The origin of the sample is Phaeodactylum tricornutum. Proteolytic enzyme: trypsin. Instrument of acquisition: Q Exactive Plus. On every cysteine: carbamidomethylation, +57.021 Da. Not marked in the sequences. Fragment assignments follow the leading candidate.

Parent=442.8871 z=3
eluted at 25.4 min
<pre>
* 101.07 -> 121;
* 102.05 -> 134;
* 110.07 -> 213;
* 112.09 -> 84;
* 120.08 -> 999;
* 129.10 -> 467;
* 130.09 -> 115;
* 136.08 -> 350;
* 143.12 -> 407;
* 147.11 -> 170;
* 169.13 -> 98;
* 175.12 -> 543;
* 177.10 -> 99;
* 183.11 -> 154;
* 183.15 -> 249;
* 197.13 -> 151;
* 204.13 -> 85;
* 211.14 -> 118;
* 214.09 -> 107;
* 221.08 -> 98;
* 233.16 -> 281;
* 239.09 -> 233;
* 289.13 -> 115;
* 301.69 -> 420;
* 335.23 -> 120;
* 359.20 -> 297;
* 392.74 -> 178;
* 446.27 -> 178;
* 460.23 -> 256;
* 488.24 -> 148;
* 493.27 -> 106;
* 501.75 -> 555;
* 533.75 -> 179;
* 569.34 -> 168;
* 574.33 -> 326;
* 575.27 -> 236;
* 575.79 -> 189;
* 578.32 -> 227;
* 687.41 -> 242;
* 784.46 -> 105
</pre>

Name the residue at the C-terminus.
R, that is, arginine.

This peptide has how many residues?
The peptide has 11 residues.

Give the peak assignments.
175.12 y1 +R | 301.69 y5^2 | 359.20 y6^2 +D | 460.23 y8^2 +SD | 533.75 y9^2 +M[Oxidation] | 501.75 y9-64^2 | 233.16 a2 | 112.09 imm R-17 | 120.08 imm F

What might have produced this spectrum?
LFM[Oxidation]SDDASLRR
Conf.: 99%

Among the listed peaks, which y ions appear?
y1, y5, y6, y8 and y9.

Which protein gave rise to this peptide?
Gamma-coat protein (PTTT1_LOCUS44945, A0A8J9T4H5), residues 84 to 94.

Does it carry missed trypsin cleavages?
No cut occurred after R10, so the count is 1.

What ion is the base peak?
m/z 120.08 = imm F; the immonium ion of phenylalanine.